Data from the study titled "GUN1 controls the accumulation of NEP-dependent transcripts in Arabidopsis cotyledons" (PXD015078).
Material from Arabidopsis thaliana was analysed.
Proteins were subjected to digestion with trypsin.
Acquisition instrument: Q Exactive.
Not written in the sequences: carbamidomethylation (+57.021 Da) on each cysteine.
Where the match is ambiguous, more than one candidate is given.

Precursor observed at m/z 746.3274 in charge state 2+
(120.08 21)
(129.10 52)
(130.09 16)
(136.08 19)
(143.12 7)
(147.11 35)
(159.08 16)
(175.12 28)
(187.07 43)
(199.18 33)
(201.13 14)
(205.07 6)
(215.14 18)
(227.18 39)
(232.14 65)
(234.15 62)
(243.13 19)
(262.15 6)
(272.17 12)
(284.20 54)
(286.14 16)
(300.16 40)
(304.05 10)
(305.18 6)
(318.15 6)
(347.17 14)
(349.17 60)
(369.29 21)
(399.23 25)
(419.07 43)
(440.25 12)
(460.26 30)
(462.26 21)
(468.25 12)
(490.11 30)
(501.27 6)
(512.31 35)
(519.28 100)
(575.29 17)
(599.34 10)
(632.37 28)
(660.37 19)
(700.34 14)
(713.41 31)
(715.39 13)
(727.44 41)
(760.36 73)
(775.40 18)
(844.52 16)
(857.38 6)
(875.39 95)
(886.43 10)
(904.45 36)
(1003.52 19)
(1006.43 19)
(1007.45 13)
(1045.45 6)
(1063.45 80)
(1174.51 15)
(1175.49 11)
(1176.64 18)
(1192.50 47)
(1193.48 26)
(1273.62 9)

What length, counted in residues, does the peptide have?
14 residues long.

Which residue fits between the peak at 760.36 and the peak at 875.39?
The gap equals 115.03 and corresponds to asparagine (N) with deamidation, which has a residue mass of 115.03.

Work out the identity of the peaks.
175.12 y1; 232.14 y2; 347.17 y3; 460.26 y4; 575.29 y5; 760.36 y7; 875.39 y8; 1006.43 y9; 1063.45 y10; 1192.50 y11; 187.07 b2; 300.16 b3; 857.38 y8-H2O; 1045.45 y10-H2O; 159.08 a2; 272.17 a3; 286.14 LDG internal

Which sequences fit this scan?
#1 DAIEGMN(deam)GQDLDGR, probability 0.99

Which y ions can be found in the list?
y1, y2, y3, y4, y5, y7, y8, y9, y10 and y11.

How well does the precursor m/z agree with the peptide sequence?
Referenced to the computed m/z of 746.3226, the error is +6.4 ppm.

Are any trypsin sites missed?
None.